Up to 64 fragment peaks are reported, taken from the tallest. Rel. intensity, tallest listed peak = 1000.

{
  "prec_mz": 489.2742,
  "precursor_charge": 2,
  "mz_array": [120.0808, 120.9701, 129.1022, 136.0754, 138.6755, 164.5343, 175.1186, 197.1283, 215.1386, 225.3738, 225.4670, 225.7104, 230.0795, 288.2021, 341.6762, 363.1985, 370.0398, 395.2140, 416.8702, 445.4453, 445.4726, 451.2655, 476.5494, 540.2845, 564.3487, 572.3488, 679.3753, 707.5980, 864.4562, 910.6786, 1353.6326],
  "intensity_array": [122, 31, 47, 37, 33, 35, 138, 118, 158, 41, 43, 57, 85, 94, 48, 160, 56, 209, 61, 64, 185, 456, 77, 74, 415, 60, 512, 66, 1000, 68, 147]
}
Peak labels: Y immonium at 136.0754, y(1) at 175.1186, y(2) at 288.2021, y(6)-18^2+ at 395.2140, y(3) at 451.2655, y(4) at 564.3487, y(5) at 679.3753, y(7) at 864.4562
Best match: LGQDIYIR
Probability: 99%
Other possibilities: nothing close
Molecular formula: C44H72N12O13
Cleavages seen: 6 of 7
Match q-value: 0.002

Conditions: Sample species: Arabidopsis thaliana. Sample conditions: strain: Col-0; extract: anti-YFP co-immunoprecipitate. Proteins were cut into peptides with trypsin. Source instrument: Q Exactive. Fragment peaks have been charge-reduced to 1+ wherever their charge could be determined.